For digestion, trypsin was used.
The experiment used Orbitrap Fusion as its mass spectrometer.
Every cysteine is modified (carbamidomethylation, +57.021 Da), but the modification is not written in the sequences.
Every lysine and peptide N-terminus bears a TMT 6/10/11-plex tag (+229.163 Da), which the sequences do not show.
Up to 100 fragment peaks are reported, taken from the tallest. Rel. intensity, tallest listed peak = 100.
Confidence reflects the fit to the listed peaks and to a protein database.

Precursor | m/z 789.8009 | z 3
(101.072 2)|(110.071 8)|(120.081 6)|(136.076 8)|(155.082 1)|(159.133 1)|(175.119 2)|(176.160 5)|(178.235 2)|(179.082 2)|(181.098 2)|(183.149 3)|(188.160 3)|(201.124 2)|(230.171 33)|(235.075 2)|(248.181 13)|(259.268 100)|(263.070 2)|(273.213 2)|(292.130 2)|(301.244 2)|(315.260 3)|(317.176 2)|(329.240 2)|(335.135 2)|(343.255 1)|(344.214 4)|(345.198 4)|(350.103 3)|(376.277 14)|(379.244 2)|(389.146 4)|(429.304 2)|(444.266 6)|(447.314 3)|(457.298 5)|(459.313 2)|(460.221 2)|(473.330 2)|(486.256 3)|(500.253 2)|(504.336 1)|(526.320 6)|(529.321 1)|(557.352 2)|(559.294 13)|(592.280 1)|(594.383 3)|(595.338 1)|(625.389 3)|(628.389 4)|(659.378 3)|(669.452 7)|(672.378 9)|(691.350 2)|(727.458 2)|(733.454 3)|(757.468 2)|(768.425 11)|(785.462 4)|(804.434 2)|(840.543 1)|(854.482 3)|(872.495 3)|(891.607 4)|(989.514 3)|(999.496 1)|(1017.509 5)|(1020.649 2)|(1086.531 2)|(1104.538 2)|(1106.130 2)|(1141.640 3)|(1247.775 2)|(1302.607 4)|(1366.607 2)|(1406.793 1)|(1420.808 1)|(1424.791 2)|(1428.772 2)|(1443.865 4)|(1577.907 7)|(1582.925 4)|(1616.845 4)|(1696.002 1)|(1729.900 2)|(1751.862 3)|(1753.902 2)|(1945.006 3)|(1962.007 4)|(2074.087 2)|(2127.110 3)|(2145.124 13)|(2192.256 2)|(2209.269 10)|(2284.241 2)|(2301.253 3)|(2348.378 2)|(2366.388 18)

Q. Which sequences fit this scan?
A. DVDLISFTGGIETGKK
Confidence in the match: probable

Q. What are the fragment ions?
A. 120.081 [immonium F], 230.171 [intact tag], 345.198 [b1], 376.277 [y1], 444.266 [b2], 559.294 [b3], 672.378 [b4], 757.468 [a5], 785.462 [b5], 854.482 [b6-H2O], 872.495 [b6], 891.607 [y4], 1020.649 [y5], 1247.775 [y8], 1582.925 [y11], 1616.845 [b14-H2O], 1696.002 [y12]

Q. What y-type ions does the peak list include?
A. y1, y4, y5, y8, y11 and y12.

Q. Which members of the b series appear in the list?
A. b1, b2, b3, b4, b5 and b6.

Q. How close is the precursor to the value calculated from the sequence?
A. Calc. m/z 789.7961, error +6.0 ppm.

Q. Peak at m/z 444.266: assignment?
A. Ion b2 is the peak at m/z 444.266: the first 2 residues (DV), charge 1+.